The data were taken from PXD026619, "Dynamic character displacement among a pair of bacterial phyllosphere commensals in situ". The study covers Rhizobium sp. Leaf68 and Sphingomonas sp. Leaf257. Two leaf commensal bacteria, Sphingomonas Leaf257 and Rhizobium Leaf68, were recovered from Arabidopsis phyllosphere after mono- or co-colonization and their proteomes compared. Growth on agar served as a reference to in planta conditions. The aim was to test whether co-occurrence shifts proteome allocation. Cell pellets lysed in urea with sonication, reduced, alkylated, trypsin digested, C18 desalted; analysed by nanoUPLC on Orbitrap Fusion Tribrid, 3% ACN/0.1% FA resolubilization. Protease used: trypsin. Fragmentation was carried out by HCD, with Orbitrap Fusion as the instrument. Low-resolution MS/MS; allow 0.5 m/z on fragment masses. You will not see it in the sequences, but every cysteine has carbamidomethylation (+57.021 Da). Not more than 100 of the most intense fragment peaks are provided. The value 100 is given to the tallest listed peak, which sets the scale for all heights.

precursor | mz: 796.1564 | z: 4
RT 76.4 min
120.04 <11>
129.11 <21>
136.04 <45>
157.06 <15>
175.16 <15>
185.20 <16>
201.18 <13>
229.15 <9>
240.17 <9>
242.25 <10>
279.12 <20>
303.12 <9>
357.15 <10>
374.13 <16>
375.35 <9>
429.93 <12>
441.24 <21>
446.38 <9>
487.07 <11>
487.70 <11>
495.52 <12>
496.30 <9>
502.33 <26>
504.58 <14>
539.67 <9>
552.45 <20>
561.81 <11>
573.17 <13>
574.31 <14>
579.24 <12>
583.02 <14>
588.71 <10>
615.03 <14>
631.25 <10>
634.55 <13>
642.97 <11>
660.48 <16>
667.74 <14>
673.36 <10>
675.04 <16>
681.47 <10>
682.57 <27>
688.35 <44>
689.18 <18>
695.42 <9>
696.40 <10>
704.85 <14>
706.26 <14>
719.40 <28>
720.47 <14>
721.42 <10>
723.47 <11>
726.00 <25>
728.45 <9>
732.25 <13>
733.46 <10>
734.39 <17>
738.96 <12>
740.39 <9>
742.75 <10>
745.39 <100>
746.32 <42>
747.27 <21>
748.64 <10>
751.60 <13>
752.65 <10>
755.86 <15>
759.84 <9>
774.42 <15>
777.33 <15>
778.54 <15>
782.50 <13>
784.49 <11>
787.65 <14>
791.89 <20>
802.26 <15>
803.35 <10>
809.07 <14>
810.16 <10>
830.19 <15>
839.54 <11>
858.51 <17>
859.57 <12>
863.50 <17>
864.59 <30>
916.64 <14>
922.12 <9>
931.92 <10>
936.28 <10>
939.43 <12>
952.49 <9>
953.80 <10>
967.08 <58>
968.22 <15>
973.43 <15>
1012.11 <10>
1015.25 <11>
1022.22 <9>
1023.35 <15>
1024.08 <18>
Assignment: ALQQKPGALTLIDTHAGCGLYDLGGEQAQR
Reliability: 99%
PTMs: only the fixed ones
Molecular formula: C136H221N41O45S
Precursor error: -0.7 ppm
Backbone bonds with an ion: 13 of 29
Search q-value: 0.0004
Source protein: Ribosomal RNA large subunit methyltransferase J (rlmJ, A0A7Y7QUY6)
Residues: 27-56
Precursor neutral mass: 3180.596 Da
Order not fixed by the main ion series: A1-L2, K5-G7, A8-A16, G17-G19, L20-Y21, Q27-A28
Assignments:
136.04  immonium Y
175.16  y1
185.20  b2
303.12  y2
441.24  b4
502.33  y4
631.25  y5
688.35  y6
689.18  y6 isotope
723.47  b7
745.39  y7
746.32  y7 isotope
830.19  b16 2+
858.51  y8
859.57  y8 isotope
967.08  b19 2+
973.43  y9